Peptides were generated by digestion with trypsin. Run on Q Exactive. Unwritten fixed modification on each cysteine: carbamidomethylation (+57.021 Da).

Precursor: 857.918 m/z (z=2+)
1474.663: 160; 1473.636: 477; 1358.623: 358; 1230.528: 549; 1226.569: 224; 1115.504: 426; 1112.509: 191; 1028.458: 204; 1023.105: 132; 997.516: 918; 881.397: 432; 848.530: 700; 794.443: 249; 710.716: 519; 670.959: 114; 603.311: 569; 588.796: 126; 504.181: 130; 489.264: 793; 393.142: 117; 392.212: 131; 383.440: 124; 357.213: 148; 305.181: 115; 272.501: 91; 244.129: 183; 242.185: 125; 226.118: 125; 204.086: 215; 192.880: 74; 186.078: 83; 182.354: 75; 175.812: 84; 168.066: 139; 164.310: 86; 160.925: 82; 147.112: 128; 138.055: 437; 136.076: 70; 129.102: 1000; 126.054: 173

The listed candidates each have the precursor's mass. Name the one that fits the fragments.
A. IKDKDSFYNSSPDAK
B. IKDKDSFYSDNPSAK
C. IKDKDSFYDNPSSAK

C fits best. The b and y ions that match come to 10 for A, 11 for B and 15 for C.

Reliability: 99%
Ion assignments: y(1)-H2O 129.102, imm(Y) 136.076, y(1) 147.112, b(2) 242.185, int(KD) 244.129, y(3) 305.181, b(3) 357.213, y(4) 392.212, int(YDN) 393.142, y(5) 489.264, y(6) 603.311, y(8) 881.397, y(9) 1028.458, b(9) 1112.509, y(10) 1115.504, b(10) 1226.569, y(11) 1230.528, y(12) 1358.623, y(13) 1473.636